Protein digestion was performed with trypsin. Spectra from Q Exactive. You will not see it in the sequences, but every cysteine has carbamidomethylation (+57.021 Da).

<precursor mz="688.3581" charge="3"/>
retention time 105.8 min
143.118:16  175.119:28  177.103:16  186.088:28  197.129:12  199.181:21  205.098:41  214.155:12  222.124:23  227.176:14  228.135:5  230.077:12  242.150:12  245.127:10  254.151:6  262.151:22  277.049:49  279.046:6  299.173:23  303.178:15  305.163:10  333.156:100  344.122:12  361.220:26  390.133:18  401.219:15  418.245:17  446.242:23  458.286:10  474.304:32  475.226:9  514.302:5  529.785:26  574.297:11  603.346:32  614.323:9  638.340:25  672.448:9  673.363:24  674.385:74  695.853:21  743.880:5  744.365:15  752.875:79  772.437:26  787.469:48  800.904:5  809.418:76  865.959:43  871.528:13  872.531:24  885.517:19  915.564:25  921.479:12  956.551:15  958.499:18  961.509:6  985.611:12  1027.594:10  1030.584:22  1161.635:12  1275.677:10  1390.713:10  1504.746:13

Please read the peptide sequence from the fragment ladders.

Converting the precursor at m/z 688.3581 (3+) to neutral mass gives 2062.052 Da.

The y ions, taken from the C-terminus, build up from water plus a proton (19.018):
y1 175.119: +156.101 = R
y2 262.151: +87.032 = S
y3 361.220: +99.069 = V
y4 474.304: +113.084 = L/I
y5 603.346: +129.042 = E
y6 674.385: +71.039 = A
y7 787.469: +113.084 = L/I
y8 915.564: +128.095 = K
y9 1030.584: +115.020 = D
y10 1161.635: +131.051 = M
y11 1275.677: +114.042 = N
y12 1390.713: +115.036 = D
y13 1504.746: +114.033 = N
Mass difference, last y ion to MH+: 558.31 = residues left unassigned

The b ladder begins at 1.007 (a proton) and is read from the N-terminus:
b2 205.098: +204.091 = a gap that fits F + G (order open)
b3 333.156: +128.058 = Q
b4 446.242: +113.086 = L/I
b6 673.363: +227.121 = a gap that fits A + R, or L/I + N, or Q + V (order open)

Joining the ladders at b 446.242 and y 1504.746: 113.08 = L/I

So far the sequence reads (204.091 Da)QLLNDNMDKLAELVSR, with masses in place of the unread parts. Read L as L or I.

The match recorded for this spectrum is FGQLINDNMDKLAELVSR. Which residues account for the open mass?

The gap of 204.091 is FG, calculated 204.090.
Total: 2062.052 Da calculated, 2062.052 Da from the precursor.

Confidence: very strong
Fragment assignments:
- y1+, 175.119
- a2+, 177.103
- int(GQ), 186.088
- int(LI-CO), 199.181
- b2+, 205.098
- int(QL-CO), 214.155
- int(LI), 227.176
- int(IN), 228.135
- int(ND), 230.077
- int(QL), 242.150
- y2-NH3+, 245.127
- y2+, 262.151
- int(GQL), 299.173
- a3+, 305.163
- b3+, 333.156
- int(NDN), 344.122
- y3+, 361.220
- a4+, 418.245
- b4+, 446.242
- y8++, 458.286
- y4+, 474.304
- y5+, 603.346
- y11++, 638.340
- b6+, 673.363
- y6+, 674.385
- y12++, 695.853
- y13-NH3++, 744.365
- y13++, 752.875
- y7+, 787.469
- y14-NH3++, 800.904
- y14++, 809.418
- y15++, 865.959
- y8+, 915.564
- y16-NH3++, 921.479
- y17++, 958.499
- y9+, 1030.584
- y10+, 1161.635
- y11+, 1275.677
- y12+, 1390.713
- y13+, 1504.746